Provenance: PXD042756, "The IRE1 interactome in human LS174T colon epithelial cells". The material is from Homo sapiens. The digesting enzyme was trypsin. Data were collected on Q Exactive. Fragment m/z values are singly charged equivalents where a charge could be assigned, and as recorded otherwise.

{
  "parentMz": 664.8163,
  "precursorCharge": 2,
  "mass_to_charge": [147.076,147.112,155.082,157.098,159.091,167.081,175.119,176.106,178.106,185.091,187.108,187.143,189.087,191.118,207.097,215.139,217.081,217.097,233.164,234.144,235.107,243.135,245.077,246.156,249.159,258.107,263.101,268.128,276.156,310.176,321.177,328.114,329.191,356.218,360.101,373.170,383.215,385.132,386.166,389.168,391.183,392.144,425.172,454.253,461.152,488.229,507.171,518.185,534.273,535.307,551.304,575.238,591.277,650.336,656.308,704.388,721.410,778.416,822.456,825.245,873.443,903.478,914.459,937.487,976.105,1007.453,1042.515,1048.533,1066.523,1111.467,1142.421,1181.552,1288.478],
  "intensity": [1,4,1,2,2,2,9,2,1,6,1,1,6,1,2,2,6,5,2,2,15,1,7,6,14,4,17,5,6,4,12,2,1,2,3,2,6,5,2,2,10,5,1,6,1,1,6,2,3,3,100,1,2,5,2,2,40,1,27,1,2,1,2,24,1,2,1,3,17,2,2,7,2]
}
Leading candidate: FDEDTGLPAHAR [secure]
Modified residues: none; Theoretical neutral mass: 1327.6157 Da; Mass error: +1.8 ppm; Intensity explained: 68%; Bond coverage: 10 of 11; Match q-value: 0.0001; Source protein: Desmoglein-2 (DSG2, Q14126); Precursor neutral mass: 1327.618 Da; Cleavage: one end was not made by the enzyme; Order taken from the database: G6-L7
Annotation:
175.119 → y1
189.087 → int DT-CO
217.081 → int DT
235.107 → a2
245.077 → int DE
246.156 → y2
263.101 → b2
360.101 → int DED
383.215 → y3
392.144 → b3
454.253 → y4
461.152 → int DEDT
507.171 → b4
534.273 → y5-NH3
551.304 → y5
591.277 → y11^2+
704.388 → y7-NH3
721.410 → y7
822.456 → y8
937.487 → y9
1066.523 → y10
1181.552 → y11